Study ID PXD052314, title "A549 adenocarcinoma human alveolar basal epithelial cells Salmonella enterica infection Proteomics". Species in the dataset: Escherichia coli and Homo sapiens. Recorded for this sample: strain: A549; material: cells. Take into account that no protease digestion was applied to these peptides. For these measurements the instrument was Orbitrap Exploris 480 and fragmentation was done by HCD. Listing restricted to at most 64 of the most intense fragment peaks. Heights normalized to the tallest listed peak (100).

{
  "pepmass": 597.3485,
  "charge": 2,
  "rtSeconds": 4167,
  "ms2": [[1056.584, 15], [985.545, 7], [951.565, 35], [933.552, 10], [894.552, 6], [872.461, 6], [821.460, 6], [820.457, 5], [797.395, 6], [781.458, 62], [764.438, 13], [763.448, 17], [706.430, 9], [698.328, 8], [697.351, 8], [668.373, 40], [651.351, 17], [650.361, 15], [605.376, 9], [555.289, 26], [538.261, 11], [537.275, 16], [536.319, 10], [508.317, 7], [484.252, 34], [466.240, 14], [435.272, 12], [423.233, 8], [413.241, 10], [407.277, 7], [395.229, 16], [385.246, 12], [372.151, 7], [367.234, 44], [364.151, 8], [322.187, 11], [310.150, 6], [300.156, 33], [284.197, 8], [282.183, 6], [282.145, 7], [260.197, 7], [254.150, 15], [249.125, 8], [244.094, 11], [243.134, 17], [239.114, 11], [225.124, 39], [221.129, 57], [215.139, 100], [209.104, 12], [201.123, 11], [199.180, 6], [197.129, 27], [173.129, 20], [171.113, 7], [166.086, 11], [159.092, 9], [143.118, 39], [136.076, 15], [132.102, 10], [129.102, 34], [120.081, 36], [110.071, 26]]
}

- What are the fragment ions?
    132.10 y1
  484.25 y4
  555.29 y5
  668.37 y6
  781.46 y7
  951.57 y9
  243.13 b2
  300.16 b3
  413.24 b4
  466.24 y4-H2O
  537.28 y5-H2O
  538.26 y5-NH3
  650.36 y6-H2O
  651.35 y6-NH3
  763.45 y7-H2O
  764.44 y7-NH3
  933.55 y9-H2O
  225.12 b2-H2O
  282.15 b3-H2O
  395.23 b4-H2O
  508.32 b5-H2O
  215.14 a2
  385.25 a4
  143.12 internal-LG-CO
  171.11 internal-LG
  209.10 internal-AH
  239.11 internal-HT
  284.20 internal-LGI
  310.15 internal-AHT
  322.19 internal-LAH
  423.23 internal-LAHT
  435.27 internal-ILAH
  110.07 immonium H

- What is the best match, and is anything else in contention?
  ELGIILAHTNL
Confidence: 99%
Lower-ranked matches: none

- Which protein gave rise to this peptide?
  Bifunctional purine biosynthesis protein ATIC (ATIC, P31939, Homo sapiens), residues 577 to 587.

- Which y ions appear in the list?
  y1, y4, y5, y6, y7 and y9.

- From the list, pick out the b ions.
  b2, b3 and b4.

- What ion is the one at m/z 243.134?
  m/z: 243.134 | Ion: b2 | Description: the first 2 residues (EL), charge 1+